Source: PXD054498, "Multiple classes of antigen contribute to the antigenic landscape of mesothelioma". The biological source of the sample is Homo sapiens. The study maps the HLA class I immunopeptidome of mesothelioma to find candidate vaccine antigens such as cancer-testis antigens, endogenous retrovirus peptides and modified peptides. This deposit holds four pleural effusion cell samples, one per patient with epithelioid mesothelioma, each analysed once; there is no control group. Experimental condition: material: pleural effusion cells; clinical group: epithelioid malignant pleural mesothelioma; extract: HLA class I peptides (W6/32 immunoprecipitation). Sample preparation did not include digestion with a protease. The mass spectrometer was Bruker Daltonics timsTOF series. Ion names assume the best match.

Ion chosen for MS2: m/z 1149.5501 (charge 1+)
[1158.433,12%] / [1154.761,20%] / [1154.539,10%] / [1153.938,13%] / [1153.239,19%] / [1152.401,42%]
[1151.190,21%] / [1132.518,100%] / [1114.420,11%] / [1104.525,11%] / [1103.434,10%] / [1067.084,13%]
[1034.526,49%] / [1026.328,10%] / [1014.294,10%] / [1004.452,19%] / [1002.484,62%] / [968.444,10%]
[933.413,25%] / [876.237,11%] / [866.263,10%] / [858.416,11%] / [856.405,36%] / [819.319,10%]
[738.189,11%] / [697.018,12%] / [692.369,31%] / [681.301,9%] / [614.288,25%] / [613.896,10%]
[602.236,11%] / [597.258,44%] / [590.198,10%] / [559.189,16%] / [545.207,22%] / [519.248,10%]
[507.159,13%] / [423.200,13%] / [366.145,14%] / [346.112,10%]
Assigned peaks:
1132.52	prec-NH3
1034.53	y8
597.26	b5-NH3
856.41	b7
692.37	y5
614.29	b5
519.25	y4-NH3
First choice: DVNERIEQF (99%)
Modified residues: none
Calculated monoisotopic mass: 1148.5462 Da
Error: -2.9 ppm
Matched intensity: 37%
Backbone bonds with an ion: 4 of 8
Species: Homo sapiens